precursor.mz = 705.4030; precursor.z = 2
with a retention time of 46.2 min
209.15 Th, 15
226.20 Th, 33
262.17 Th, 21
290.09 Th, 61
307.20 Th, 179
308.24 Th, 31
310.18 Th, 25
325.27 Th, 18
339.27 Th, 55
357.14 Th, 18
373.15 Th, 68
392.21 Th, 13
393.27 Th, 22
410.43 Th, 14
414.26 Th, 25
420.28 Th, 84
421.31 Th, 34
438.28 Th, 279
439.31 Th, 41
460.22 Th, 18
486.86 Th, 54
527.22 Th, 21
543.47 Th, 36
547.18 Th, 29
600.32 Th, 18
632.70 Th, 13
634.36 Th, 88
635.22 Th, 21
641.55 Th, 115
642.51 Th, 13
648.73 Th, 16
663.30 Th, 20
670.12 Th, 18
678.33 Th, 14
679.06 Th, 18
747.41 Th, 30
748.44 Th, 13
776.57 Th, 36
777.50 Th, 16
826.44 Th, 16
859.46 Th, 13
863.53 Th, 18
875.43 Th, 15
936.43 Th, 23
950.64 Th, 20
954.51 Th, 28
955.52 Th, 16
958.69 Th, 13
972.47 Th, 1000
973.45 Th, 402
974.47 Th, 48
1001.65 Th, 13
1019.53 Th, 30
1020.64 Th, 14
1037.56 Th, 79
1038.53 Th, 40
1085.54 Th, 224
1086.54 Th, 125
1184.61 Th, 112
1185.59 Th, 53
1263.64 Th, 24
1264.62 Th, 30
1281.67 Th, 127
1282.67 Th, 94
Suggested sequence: KPVIPQISSSPEK [99%]
Modified residues: none; Elemental formula: C63H108N16O20; Calculated mass: 1408.7926 Da; Precursor error: -0.8 ppm; Backbone bonds with an ion: 9 of 12; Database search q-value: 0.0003; Protein match: Uncharacterized protein (mhp493, Q600G2); Observed mass: 1408.791 Da
Ion assignments: 209.15 = b_2-NH3; 226.20 = b_2; 307.20 = b_3-H2O; 373.15 = y_3; 420.28 = b_4-H2O; 438.28 = b_4; 439.31 = b_4 isotope; 460.22 = y_4; 486.86 = y_9++; 543.47 = y_10++; 547.18 = y_5; 634.36 = y_6; 635.22 = y_6 isotope; 641.55 = y_12++; 663.30 = b_6; 747.41 = y_7; 776.57 = b_7; 777.50 = b_7 isotope; 863.53 = b_8; 950.64 = b_9; 954.51 = y_9-H2O; 972.47 = y_9; 973.45 = y_9 isotope; 1019.53 = b_10-H2O; 1037.56 = b_10; 1038.53 = b_10 isotope; 1085.54 = y_10; 1086.54 = y_10 isotope; 1184.61 = y_11; 1185.59 = y_11 isotope; 1264.62 = y_12-NH3; 1281.67 = y_12; 1282.67 = y_12 isotope

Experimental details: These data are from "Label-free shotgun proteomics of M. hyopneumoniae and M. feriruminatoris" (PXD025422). The study's record names Mesomycoplasma hyopneumoniae 232 and Mycoplasma feriruminatoris. Conditions of this sample: strain: 232; material: cells; medium: Hayflick medium without glucose with 0.5% sodium pyruvate; time: 48 h growth. The proteins were cleaved with trypsin. Recorded with CID fragmentation (instrument: LTQ Orbitrap Velos). Expect fragment mass errors of up to 0.5 m/z.